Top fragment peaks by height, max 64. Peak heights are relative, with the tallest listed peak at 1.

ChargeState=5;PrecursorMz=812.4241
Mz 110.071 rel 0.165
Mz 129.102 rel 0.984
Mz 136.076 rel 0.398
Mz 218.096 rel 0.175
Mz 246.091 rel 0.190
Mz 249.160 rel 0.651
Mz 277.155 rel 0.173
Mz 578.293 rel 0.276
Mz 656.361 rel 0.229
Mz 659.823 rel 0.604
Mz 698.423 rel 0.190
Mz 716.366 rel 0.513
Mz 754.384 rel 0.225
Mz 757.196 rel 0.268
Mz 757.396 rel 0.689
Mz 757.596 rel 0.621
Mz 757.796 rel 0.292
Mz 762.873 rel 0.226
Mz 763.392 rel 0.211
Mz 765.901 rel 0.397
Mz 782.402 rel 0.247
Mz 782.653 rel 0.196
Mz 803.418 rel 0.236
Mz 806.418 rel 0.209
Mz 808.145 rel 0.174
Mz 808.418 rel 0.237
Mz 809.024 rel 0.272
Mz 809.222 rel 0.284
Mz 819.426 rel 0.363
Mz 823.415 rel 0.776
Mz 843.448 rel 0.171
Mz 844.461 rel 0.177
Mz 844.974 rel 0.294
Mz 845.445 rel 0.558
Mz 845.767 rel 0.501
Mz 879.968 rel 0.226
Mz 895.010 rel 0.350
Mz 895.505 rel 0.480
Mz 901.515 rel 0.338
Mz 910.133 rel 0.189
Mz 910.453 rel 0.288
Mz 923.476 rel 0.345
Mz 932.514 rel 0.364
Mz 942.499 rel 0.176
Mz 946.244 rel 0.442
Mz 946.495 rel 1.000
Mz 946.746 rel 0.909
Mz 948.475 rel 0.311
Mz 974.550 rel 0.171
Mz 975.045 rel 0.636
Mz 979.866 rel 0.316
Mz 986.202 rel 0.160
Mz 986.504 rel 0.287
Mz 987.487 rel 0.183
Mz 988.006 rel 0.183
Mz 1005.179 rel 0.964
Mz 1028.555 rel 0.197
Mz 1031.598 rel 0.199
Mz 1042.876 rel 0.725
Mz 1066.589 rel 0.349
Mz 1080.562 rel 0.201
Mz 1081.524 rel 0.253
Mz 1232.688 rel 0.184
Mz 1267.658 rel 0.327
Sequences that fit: {"YIKEGDLILGIDGHPFKTSQSLDVLYGPYQHQNRR": "highly likely"}
Modifications: none; Molecular formula: C183H281N51O54; Bonds covered: 14 of 34; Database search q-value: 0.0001; Protein match: PDZ domain-containing protein (Amuc_2107, B2UPN8); Organism: Akkermansia muciniphila; Stretches of unproven order: Y1-I2, K3-L7, G10-I11, G13-H14, P15-Q20, G27-R35
Identified fragments: 578.293 y9++ | 659.823 y10++ | 716.366 y11++ | 765.901 y12++ | 823.415 y13++ | 879.968 y14++ | 923.476 y15++ | 1267.658 y21++ | 845.445 y21+++ | 910.133 y23+++ | 948.475 y24+++ | 1005.179 y26+++ | 1042.876 y27+++ | 1080.562 y28+++ | 757.196 y33^5 | 277.155 b2 | 819.426 b7 | 932.514 b8 | 843.448 b23+++ | 757.396 y12-NH3++ | 1028.555 b9-NH3 | 754.384 b14-NH3++ | 249.160 a2 | 809.024 precursor-NH3^5 | 110.071 imm. H | 136.076 imm. Y | 809.222 precursor-NH3^5 isotope

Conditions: The origin of the sample is Akkermansia muciniphila ATCC BAA-835. Recorded for this sample: strain: MucT (ATCC BAA-835); material: cells; medium: basal medium; treatment: vehicle control; time: 12 h. The proteins underwent trypsin digestion. The measurements used Orbitrap Exploris 480 as the mass spectrometer and HCD for fragmentation.